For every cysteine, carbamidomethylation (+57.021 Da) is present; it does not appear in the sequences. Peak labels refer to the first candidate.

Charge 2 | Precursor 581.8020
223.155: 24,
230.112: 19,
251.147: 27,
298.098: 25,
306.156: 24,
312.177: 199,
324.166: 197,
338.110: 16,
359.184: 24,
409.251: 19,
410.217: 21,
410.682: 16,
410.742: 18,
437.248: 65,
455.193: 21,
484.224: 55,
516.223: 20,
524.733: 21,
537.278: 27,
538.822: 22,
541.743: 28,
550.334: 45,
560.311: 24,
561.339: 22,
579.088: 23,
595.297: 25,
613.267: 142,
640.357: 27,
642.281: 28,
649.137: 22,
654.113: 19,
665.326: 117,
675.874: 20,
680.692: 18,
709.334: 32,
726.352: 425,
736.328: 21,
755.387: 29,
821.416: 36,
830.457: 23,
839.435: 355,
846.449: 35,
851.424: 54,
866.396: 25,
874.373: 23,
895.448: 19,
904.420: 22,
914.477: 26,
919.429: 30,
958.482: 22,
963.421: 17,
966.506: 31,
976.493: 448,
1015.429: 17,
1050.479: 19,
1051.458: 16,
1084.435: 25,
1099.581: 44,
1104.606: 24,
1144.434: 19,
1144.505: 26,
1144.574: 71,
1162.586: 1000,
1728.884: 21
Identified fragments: y2 at 312.177; y4 at 484.224; y5 at 613.267; y6 at 726.352; y7 at 839.435; y8 at 976.493; b3 at 324.166; b4 at 437.248; b5 at 550.334; b8 at 851.424; y8-H2O at 958.482; b3-H2O at 306.156; precursor at 1162.586; int HI-CO at 223.155; int HI at 251.147
Candidate: SVHIIEGDHR
Est. probability: 99%
Elemental formula: C49H79N17O16
Theoretical neutral mass: 1161.5891 Da
Precursor mass error: +0.3 ppm
Matched intensity: 70%
Bonds covered: 6 of 9
Protein: Fatty acid synthase (Fasn, P19096)
Termini: one end was not made by the enzyme

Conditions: Organism(s): Mus musculus. The sample: treatment: proximity-dependent biotinylation of Lima1 interactors; extract: anti-biotin antibody enrichment of biotinylated peptides. The proteins had been digested by trypsin. For these measurements the instrument was timsTOF Pro. Multiply charged fragments may be listed at their singly charged m/z, since the data were charge-deconvoluted.